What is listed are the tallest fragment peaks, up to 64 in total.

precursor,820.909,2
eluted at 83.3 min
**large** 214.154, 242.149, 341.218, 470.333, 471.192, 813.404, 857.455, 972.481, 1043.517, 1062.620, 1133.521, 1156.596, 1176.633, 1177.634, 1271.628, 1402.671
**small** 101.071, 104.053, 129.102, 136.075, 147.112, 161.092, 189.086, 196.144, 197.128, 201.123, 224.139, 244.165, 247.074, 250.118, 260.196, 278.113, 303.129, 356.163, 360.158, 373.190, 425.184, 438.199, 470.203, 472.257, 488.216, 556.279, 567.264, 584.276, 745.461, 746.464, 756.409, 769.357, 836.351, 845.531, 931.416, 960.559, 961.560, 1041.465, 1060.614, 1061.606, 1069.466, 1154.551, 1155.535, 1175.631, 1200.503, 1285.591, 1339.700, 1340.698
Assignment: TSNYDTDVFQPILK
Reliability: likely, 80%
Other possibilities: TSNYDTDVFQPIIK, long shot, 10%
The I/L forms fit the peaks equally well.
Interpreted peaks for the first candidate: 101.071 is imm(Q), 129.102 is y1-H2O, 136.075 is imm(Y), 147.112 is y1, 161.092 is a2, 189.086 is b2, 260.196 is y2, 303.129 is b3, 470.333 is y4, 745.461 is y6, 1175.631 is y10

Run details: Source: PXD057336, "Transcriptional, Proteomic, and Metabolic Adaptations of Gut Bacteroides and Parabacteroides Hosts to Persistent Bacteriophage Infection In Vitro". Cleaved with trypsin. Instrument = Orbitrap Exploris 480; fragmentation = HCD.